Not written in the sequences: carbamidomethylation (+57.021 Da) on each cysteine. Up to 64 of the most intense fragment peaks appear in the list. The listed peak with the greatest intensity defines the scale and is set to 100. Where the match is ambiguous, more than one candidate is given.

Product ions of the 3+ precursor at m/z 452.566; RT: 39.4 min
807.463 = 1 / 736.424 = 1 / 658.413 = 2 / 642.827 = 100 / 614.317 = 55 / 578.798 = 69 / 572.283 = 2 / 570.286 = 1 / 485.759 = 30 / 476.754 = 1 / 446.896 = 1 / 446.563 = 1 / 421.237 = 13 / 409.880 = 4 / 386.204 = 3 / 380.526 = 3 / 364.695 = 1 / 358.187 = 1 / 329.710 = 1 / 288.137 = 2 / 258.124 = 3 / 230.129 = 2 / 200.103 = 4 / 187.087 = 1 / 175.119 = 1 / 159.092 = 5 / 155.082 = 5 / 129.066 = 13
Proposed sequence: AGAWELRFSYR
How sure: very strong
Molecular formula: C63H90N18O16 | Share of listed intensity explained: 95% | Backbone bonds with an ion: 8 of 10 | Residues whose order the peaks leave open: F8-Y10
Identified fragments:
807.463 = 1 "?" / 736.424 = 1 "?" / 658.413 = 2 "?" / 642.827 = 100 "y10^2" / 614.317 = 55 "y9^2" / 578.798 = 69 "y8^2" / 572.283 = 2 "y4" / 570.286 = 1 "y8-17^2" / 485.759 = 30 "y7^2" / 476.754 = 1 "y7-18^2" / 446.896 = 1 "parent-18^3 M+1" / 446.563 = 1 "parent-18^3" / 421.237 = 13 "y6^2" / 409.880 = 4 "y9^3" / 386.204 = 3 "y8^3" / 380.526 = 3 "?" / 364.695 = 1 "y5^2" / 358.187 = 1 "?" / 329.710 = 1 "?" / 288.137 = 2 "?" / 258.124 = 3 "int AW" / 230.129 = 2 "int AW-28" / 200.103 = 4 "b3" / 187.087 = 1 "?" / 175.119 = 1 "y1" / 159.092 = 5 "imm(W)" / 155.082 = 5 "?" / 129.066 = 13 "b2"

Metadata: Sample conditions: run type: standard. Method used for fragmentation: HCD. No biological sample was used; the peptides were synthesised.